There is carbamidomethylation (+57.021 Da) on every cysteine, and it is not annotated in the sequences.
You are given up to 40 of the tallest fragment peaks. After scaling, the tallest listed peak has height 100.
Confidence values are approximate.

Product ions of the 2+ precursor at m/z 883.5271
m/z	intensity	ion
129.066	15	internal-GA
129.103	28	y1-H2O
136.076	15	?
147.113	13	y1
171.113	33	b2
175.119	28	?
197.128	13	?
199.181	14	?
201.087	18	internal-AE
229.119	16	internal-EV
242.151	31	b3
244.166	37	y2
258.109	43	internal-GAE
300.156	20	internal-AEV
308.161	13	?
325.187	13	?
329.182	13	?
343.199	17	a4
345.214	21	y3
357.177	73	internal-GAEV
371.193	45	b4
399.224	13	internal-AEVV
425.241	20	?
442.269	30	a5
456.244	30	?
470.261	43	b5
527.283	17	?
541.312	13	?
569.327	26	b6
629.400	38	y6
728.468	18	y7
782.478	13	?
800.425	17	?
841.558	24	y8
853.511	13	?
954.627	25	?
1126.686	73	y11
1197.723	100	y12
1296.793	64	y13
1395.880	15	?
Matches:
  IGAEVVAGDILVGKVTPK: 0.99
Molecular formula: C80H140N20O24
Monoisotopic mass: 1765.0349 Da
Share of listed intensity explained: 75%
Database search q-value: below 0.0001
Order not shown by the fragments: I1-G2, G8-I10, G13-V15

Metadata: Source species: Streptomyces peucetius subsp. caesius. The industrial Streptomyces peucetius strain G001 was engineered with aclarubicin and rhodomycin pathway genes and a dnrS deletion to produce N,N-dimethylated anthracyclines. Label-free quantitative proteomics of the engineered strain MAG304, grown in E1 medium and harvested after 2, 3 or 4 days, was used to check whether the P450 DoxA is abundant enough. Enzyme used for proteolysis: trypsin. Instrument used: Q Exactive HF. Fragmentation used: HCD.